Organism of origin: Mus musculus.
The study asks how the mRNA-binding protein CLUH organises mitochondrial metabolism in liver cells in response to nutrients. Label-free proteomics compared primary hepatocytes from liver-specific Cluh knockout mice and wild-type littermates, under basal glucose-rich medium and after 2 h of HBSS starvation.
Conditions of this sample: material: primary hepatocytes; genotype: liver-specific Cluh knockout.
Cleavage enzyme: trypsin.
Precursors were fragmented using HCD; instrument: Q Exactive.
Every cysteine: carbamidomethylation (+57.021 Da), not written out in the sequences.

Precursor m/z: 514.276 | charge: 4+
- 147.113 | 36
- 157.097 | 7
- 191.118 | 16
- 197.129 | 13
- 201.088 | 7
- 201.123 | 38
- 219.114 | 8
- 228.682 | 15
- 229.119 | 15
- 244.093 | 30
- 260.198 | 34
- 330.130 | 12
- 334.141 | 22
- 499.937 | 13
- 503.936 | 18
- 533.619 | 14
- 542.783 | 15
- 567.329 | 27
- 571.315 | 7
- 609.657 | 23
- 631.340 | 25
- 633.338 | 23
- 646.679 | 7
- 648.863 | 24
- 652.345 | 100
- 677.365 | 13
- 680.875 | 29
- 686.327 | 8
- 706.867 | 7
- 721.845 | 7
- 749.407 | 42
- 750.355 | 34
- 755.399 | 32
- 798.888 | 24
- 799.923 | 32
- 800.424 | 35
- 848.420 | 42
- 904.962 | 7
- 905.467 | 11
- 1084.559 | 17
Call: VGADLTHVFCAREAAPVIK
Probability: 0.99
PTMs: only the fixed ones | Elemental formula: C91H148N26O26S | Calculated monoisotopic mass: 2053.0779 Da | Explained intensity: 65% | Bonds covered: 11 of 18 | Source protein: ATP-dependent (S)-NAD(P)H-hydrate dehydratase (Naxd, Q9CZ42) | Precursor neutral mass: 2053.075 Da | Residues the ladder does not order: F9-P16
Peaks accounted for: y1 = 147.113; b2 = 157.097; internal PV = 197.129; internal EA = 201.088; internal DL-CO = 201.123; internal DL = 229.119; internal GAD = 244.093; y2 = 260.198; y13+++ = 499.937; y14+++ = 533.619; y15+++ = 571.315; y16+++ = 609.657; y11++ = 631.340; y17+++ = 633.338; y18+++ = 652.345; y12++ = 680.875; y13++ = 749.407; y14++ = 799.923; y14++ isotope = 800.424; b16++ = 848.420; y16-NH3++ = 905.467